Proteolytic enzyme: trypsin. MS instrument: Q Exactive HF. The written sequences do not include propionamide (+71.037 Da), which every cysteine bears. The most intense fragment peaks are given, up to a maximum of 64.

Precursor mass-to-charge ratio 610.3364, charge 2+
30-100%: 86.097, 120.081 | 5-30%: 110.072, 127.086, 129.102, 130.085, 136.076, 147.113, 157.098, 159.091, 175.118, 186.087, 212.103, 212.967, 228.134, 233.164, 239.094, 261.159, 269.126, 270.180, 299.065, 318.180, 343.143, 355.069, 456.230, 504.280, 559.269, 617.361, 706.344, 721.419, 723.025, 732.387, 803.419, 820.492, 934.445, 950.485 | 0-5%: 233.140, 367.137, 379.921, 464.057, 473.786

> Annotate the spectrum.
- 175.118: y1 +R
- 504.280: y4 +EIS
- 617.361: y5 +I
- 732.387: y6 +D
- 803.419: y7 +A
- 950.485: y8 +F
- 157.098: b2 +VG
- 270.180: b3 +L
- 129.102: a2
- 233.164: internal LF-28
- 261.159: internal LF
- 318.180: internal GLF
- 86.097: Imm-L/I
- 120.081: Imm-F

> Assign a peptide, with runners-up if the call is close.
VGLFADIEISR - 99%

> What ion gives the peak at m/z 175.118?
The annotation at m/z 175.118 is y1, which stands for the last residue (R), charge 1+.